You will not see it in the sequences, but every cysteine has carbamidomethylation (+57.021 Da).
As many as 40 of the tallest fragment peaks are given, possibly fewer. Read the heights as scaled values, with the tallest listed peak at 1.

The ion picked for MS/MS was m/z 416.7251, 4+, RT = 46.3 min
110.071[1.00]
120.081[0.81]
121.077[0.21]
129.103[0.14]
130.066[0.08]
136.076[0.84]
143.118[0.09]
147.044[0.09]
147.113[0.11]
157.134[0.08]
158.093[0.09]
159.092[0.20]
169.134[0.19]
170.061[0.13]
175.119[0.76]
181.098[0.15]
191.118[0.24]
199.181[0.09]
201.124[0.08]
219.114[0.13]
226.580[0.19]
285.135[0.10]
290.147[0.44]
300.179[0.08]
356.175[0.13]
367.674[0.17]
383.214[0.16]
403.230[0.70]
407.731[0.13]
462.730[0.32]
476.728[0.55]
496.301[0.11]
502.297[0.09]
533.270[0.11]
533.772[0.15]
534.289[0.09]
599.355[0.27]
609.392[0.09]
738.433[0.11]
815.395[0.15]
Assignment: AFHVSCLHIPVLDR
Reliability: 99%
Other possibilities: none found
Modifications: only the fixed ones
Formula: C75H118N22O19S
Calculated monoisotopic mass: 1662.8664 Da
Precursor mass error: +2.9 ppm
Intensity explained: 58%
Cleavages seen: 9 of 13
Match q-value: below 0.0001
Protein: Phytyl ester synthase 1, chloroplastic (PES1, Q9ZVN2)
Organism: Arabidopsis thaliana
Residues the ladder does not order: A1-F2, V4-L7
Peak annotations:
110.071[1.00] [immonium H]
120.081[0.81] [immonium F]
121.077[0.21] [unknown]
129.103[0.14] [unknown]
130.066[0.08] [unknown]
136.076[0.84] [unknown]
143.118[0.09] [unknown]
147.044[0.09] [unknown]
147.113[0.11] [unknown]
157.134[0.08] [unknown]
158.093[0.09] [y1-17]
159.092[0.20] [unknown]
169.134[0.19] [unknown]
170.061[0.13] [unknown]
175.119[0.76] [y1]
181.098[0.15] [unknown]
191.118[0.24] [a2]
199.181[0.09] [unknown]
201.124[0.08] [unknown]
219.114[0.13] [b2]
226.580[0.19] [unknown]
285.135[0.10] [internal FH]
290.147[0.44] [y2]
300.179[0.08] [y5(2+)]
356.175[0.13] [b3]
367.674[0.17] [unknown]
383.214[0.16] [unknown]
403.230[0.70] [y3]
407.731[0.13] [unknown]
462.730[0.32] [unknown]
476.728[0.55] [b8(2+)]
496.301[0.11] [unknown]
502.297[0.09] [y4]
533.270[0.11] [b9(2+)]
533.772[0.15] [unknown]
534.289[0.09] [unknown]
599.355[0.27] [y5]
609.392[0.09] [unknown]
738.433[0.11] [unknown]
815.395[0.15] [b7]

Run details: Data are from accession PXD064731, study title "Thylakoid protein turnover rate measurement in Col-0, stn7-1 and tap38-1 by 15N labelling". The sample analysed here came from Arabidopsis thaliana. Recorded for this sample: strain: Col-0; genotype: wild type; treatment: 15N metabolic labelling. The digest was prepared with trypsin. Instrument = Orbitrap Exploris 240; fragmentation = HCD.